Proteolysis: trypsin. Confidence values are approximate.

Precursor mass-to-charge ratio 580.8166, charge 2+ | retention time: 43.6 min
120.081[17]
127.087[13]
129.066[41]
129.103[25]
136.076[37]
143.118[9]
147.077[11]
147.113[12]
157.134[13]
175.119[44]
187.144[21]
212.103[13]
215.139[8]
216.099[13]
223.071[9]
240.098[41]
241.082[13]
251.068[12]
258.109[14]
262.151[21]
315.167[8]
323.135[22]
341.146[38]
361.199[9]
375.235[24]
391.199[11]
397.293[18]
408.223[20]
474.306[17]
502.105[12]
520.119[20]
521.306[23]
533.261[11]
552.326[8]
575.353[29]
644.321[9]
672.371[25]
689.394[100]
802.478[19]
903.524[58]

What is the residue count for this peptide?
The peptide is 10 residues long.

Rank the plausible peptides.
EQTINTVISR
Assignment confidence: almost certain, 99%

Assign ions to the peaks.
689.394 -> y6, 903.524 -> y8, 175.119 -> y1, 240.098 -> b2-H2O, 341.146 -> b3-H2O, 575.353 -> y5, 672.371 -> y6-NH3, 375.235 -> y3, 262.151 -> y2, 187.144 -> int. TI-CO, 802.478 -> y7, 474.306 -> y4, 258.109 -> b2, 216.099 -> int. NT, 241.082 -> b2-NH3, 315.167 -> int. NTV, 215.139 -> int. TI